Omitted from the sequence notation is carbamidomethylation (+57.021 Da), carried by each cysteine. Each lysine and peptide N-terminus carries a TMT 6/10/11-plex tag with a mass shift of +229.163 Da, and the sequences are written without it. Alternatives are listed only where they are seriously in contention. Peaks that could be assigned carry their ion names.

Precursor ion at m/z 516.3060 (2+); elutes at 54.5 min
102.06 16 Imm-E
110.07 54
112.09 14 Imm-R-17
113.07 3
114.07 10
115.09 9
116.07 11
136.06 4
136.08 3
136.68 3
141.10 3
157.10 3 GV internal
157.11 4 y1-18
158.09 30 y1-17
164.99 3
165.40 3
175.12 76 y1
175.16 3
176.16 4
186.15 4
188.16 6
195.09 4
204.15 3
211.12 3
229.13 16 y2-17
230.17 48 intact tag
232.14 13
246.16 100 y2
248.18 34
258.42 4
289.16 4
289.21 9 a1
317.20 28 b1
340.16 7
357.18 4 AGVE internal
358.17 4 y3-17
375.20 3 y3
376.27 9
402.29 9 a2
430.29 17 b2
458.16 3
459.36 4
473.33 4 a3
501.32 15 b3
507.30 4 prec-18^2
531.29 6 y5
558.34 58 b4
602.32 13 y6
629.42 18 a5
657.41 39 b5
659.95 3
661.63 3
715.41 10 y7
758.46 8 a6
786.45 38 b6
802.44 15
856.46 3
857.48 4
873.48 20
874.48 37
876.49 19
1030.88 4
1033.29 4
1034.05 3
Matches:
1) SIAGVEAR - 99%
Modified residues: only the fixed ones | Precursor mass error: +0.0 ppm | Matched intensity: 65% | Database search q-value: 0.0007 | Protein match: F-box and WD-40 domain protein 17 (Fbxw17, Q8CFE8) | Residues: 442-449 | Measured neutral mass: 1030.597 Da | Order not fixed by the main ion series: none

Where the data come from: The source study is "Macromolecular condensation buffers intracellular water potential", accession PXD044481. Organism of origin: Mus musculus. Recorded for this sample: material: primary lung fibroblasts; tmt channels: control, hypoosmotic, hyperosmotic, low temperature, high temperature (duplicates) mixed in one run. Proteins were cut into peptides with trypsin. Fragmentation was carried out by HCD, with Q Exactive as the instrument.